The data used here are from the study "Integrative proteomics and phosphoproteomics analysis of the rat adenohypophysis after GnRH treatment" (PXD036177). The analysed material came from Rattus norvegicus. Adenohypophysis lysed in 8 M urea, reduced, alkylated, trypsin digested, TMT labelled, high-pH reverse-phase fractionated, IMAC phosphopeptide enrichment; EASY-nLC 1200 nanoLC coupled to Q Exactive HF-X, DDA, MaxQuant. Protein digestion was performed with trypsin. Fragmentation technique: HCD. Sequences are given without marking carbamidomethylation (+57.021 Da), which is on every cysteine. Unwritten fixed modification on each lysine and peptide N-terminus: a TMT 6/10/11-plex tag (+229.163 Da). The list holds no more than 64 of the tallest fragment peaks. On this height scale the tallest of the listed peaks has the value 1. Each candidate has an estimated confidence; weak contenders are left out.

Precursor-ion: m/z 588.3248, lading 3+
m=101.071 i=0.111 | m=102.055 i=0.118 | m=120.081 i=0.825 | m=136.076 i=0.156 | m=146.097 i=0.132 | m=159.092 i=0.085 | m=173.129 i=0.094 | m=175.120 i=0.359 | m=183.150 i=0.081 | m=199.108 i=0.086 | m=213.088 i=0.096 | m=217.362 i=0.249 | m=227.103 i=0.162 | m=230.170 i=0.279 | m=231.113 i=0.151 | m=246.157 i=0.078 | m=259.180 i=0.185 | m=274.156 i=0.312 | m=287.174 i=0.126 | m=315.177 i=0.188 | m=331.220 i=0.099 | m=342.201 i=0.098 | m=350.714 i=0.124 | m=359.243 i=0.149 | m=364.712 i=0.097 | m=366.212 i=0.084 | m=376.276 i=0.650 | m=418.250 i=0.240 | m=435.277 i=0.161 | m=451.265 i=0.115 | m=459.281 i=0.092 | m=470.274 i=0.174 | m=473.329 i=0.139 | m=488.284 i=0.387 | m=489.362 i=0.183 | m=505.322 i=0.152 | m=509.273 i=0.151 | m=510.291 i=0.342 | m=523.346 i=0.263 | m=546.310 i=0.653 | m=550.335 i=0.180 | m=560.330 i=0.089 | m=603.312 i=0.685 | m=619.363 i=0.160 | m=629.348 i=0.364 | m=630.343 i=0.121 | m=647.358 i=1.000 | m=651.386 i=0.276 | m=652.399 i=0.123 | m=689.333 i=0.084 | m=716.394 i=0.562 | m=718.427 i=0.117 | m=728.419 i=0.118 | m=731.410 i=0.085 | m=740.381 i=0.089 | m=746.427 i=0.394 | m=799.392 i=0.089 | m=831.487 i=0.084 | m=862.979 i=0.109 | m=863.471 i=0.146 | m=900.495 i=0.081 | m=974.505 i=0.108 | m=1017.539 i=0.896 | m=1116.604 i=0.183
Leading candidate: TSQTVAT(-h2o)FLDELAR
Match confidence: 0.90
Could also be: none in contention
Modified residues: dehydration on T7 | Theoretical neutral mass: 1761.9464 Da | Mass error: +3.5 ppm | Bonds covered: 12 of 13 | From protein: Thimet oligopeptidase (Thop1, P24155) | Organism: Rattus norvegicus | Measured neutral mass: 1761.953 Da
Assignments: 647.358 [b4], 1017.539 [y9], 120.081 [immonium F], 603.312 [y5], 546.310 [b3], 716.394 [y6], 746.427 [b5], 488.284 [y4], 629.348 [b4-H2O], 175.120 [y1], 230.170 [whole tag], 418.250 [b2], 1116.604 [y10], 470.274 [y4-H2O], 619.363 [a4], 509.273 [y9(2+)], 231.113 [int(T(-h2o)F)], 359.243 [y3], 863.471 [y7], 102.055 [immonium E], 728.419 [b5-H2O], 718.427 [a5], 101.071 [immonium Q], 331.220 [b1], 900.495 [b7], 246.157 [y2]